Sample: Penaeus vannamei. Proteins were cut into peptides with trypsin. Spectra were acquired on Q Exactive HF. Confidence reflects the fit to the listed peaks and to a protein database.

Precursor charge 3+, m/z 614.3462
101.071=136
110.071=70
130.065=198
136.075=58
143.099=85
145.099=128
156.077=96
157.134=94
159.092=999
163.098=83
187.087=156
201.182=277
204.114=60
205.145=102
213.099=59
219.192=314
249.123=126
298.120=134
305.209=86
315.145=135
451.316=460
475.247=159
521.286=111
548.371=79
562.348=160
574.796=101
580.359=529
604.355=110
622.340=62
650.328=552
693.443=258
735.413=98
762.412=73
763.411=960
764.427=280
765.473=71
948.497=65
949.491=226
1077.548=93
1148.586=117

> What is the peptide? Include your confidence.
(itraq8)-SEELWQAIEK(itraq8)
Reliability: 99%

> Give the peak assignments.
imm(Q) (101.071) | imm(W) (159.092) | whole tag (305.209) | int WQ (315.145) | y1 (451.316) | b2 (521.286) | y2-H2O (562.348) | y2 (580.359) | b3 (650.328) | y3 (693.443) | a4 (735.413) | b4 (763.411) | b5 (949.491) | b6 (1077.548) | b7 (1148.586)

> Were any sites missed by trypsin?
No missed sites.

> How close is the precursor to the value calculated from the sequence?
The error is -1.3 ppm relative to the theoretical m/z of 614.3470.

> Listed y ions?
y1, y2 and y3.

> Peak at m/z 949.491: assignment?
m/z 949.491 = b5; the first 5 residues (SEELW), charge 1+.